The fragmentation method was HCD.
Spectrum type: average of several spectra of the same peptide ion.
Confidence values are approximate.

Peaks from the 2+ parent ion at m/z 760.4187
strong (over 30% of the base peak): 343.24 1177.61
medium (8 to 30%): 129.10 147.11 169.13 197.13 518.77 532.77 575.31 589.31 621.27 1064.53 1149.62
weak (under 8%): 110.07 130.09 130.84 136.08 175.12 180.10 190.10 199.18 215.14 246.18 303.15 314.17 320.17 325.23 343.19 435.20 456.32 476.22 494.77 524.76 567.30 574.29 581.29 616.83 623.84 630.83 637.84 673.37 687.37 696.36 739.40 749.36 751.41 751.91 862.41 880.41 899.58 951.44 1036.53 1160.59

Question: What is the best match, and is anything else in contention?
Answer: YRDADKMALIPVK 99%

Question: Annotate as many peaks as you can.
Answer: {"343.24": "y(3)+", "1177.61": "b(10)+", "1149.62": "a(10)+", "147.11": "y(1)+", "1064.53": "b(9)+", "621.27": "b(5)+", "129.10": "y(1)-H2O+", "197.13": "internal-PV", "169.13": "internal-PV-CO", "589.31": "b(10)++", "532.77": "b(9)++", "456.32": "y(4)+", "130.09": "y(1)-NH3+", "246.18": "y(2)+", "637.84": "b(11)++", "751.91": "prec-NH3++", "687.37": "b(12)++", "899.58": "y(8)+", "1036.53": "a(9)+", "951.44": "b(8)+", "325.23": "y(3)-H2O+", "476.22": "b(8)++", "749.36": "b(6)+", "320.17": "b(2)+", "303.15": "b(2)-NH3+", "1160.59": "b(10)-NH3+", "435.20": "b(3)+", "880.41": "b(7)+", "136.08": "imm(Y)"}